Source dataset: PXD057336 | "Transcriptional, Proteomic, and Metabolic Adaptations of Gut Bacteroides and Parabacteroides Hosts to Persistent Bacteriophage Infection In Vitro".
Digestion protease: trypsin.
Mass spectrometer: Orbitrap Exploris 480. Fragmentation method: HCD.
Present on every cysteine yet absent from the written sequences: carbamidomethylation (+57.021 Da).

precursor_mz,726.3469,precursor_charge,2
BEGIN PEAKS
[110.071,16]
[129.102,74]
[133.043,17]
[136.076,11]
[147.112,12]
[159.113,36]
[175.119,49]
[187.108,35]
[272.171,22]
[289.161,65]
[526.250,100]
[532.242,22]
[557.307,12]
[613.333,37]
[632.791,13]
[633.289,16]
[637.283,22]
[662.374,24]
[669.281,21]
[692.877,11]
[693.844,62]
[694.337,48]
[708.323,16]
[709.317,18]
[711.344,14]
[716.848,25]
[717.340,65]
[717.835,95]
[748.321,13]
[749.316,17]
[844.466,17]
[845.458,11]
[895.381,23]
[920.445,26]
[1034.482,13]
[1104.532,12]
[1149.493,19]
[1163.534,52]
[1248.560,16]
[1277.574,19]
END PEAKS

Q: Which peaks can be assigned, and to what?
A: y1 +R = 175.119 | y2 +N = 289.161 | y4 +NE = 532.242 | y6 +SE = 748.321 | y7 +F = 895.381 | y8(2+) +R = 526.250 | y10(2+) +VD = 633.289 | b2 +SV = 187.108 | b5 +VDR = 557.307 | b8 +FSE = 920.445 | b9 +N = 1034.482 | b10 +E = 1163.534 | b11 +N = 1277.574 | y9-17 = 1149.493 | y10-17 = 1248.560 | a2 = 159.113 | precursor-18(2+) = 717.340 | precursor-17(2+) = 717.835

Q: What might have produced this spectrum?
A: SVVDRFSENENR
How sure: firm

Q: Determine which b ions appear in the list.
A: b2, b5, b8, b9, b10 and b11.

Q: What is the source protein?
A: M23 family metallopeptidase (EAJ06_16415, A0A4Q5HB83, Bacteroides intestinalis), residues 263 to 274 (shared; other genes: 5).

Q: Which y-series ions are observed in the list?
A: y1, y2, y4, y6, y7, y8 and y10.

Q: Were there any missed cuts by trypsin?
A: Missed cleavages: 1; C-terminal to R5.